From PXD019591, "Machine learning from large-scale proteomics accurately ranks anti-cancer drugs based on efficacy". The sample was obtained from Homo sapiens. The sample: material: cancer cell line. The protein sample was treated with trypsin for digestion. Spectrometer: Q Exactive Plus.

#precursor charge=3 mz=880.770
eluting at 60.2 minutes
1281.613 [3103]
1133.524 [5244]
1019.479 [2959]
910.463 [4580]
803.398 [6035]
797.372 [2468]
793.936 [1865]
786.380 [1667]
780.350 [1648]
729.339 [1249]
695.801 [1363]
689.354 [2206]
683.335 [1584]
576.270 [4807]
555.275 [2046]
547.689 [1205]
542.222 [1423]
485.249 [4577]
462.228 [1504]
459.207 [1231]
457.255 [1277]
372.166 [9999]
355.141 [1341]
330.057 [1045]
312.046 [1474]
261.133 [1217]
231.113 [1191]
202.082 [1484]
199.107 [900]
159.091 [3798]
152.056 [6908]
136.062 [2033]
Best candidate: WGQLPTQLDQNLLNSENLNNNSK, probable, 90%
Theoretical neutral mass: 2639.2940 Da; Cleavages seen: 9 of 22; Source protein: Protein phosphatase Slingshot homolog 1 (SSH1, Q8WYL5); Taxon: Homo sapiens; Observed mass: 2639.288 Da; Stretches of unproven order: W1-Q3, P5-N11, S15-E16, N20-K23
Explained peaks: 159.091: imm W; 199.107: PT internal; 202.082: NS internal; 355.141: b3-NH3; 372.166: b3; 457.255: a4; 462.228: y4; 485.249: b4; 555.275: PTQLD internal; 576.270: y5; 683.335: PTQLDQ internal; 689.354: y6; 786.380: y7-NH3; 803.398: y7; 1019.479: y9; 1133.524: y10; 1281.613: b11